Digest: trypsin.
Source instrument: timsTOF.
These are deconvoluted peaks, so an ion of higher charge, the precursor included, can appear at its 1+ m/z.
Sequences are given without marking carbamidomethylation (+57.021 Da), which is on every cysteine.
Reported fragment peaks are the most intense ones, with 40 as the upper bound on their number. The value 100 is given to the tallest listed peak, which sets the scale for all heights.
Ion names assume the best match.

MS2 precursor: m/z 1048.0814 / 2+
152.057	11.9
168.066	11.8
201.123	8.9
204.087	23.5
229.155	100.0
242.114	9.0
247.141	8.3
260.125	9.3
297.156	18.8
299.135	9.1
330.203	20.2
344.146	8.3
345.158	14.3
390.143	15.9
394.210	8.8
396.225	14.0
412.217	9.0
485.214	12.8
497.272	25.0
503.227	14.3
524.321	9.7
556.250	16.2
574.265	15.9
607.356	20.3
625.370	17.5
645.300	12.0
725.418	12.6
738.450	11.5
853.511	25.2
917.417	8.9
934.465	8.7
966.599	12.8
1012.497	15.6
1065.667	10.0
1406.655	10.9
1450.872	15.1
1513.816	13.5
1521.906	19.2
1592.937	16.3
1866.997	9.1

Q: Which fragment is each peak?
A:
229.155	y2 +PL
330.203	y3 +T
725.418	y7
853.511	y8 +K
966.599	y9 +L
1065.667	y10 +V
1450.872	y14
1521.906	y15 +A
1592.937	y16 +A
390.143	b4
503.227	b5 +L
574.265	b6 +A
645.300	b7 +A
917.417	b10 +GNT
1866.997	b19
485.214	b5-H2O
556.250	b6-H2O
1012.497	b11-H2O
201.123	int(VT)
297.156	int(PAQ)
345.158	int(ACL)
396.225	int(PAQV)
497.272	int(PAQVT)

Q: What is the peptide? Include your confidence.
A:
- SAACLAAGNTLVLKPAQVTPL [0.99]